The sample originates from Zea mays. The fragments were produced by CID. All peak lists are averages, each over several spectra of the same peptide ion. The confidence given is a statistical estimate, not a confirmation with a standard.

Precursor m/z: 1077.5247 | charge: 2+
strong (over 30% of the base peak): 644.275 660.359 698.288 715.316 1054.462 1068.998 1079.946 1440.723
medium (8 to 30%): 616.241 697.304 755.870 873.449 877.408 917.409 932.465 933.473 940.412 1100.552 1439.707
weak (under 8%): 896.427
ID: ATEVNEAPQNPASGQTVDIGR
How sure: high
Modifications: none
Chemical formula: C88H144N28O35
Explained intensity: 69%
Cleavages seen: 7 of 20
Order not fixed by the main ion series: A1-V4, N5-E6, P8-Q9, P11-A12, S13-Q15, T16-R21
Peak identities: y6 (660.359); y9 (932.465); y11 (1100.552); y14 (1439.707); y15(2+) (755.870); y17(2+) (877.408); b6 (644.275); b7 (715.316); b9 (940.412); b10 (1054.462); b7-H2O (697.304); b7-NH3 (698.288); precursor-NH3(2+) (1068.998)